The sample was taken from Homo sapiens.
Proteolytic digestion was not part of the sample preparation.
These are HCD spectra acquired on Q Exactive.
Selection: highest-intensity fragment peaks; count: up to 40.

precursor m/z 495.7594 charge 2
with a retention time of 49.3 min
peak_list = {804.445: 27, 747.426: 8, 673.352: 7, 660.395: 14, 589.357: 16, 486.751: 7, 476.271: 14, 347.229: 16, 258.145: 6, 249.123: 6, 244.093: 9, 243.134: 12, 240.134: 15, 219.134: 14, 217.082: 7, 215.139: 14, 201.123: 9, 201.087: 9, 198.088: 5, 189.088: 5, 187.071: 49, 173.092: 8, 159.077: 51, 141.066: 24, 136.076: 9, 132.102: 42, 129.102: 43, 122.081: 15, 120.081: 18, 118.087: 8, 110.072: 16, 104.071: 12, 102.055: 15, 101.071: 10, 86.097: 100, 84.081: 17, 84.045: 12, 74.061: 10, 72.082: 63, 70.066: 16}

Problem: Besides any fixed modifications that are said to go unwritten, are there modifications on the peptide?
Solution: Nope.

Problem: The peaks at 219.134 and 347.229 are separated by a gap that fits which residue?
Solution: A difference of 128.095 is observed; it matches lysine (K), residue mass 128.095.

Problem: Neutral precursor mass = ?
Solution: A neutral mass of 989.504 Da follows from (m/z − 1.00728) × 2.

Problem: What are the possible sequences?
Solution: GEGSALEKSL
Assignment confidence: almost certain
Other possibilities: -

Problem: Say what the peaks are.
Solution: immonium E-H2O = 84.05; immonium K-NH3 = 84.08; immonium L/I = 86.10; immonium E = 102.06; y1+ = 132.10; a2+ = 159.08; b2+ = 187.07; y2-H2O+ = 201.12; internal LE-CO = 215.14; y2+ = 219.13; internal EK-H2O = 240.13; internal LE = 243.13; b3+ = 244.09; internal EK = 258.15; y3+ = 347.23; y4+ = 476.27; precursor-H2O++ = 486.75; y5+ = 589.36; y6+ = 660.40; y7+ = 747.43; y8+ = 804.45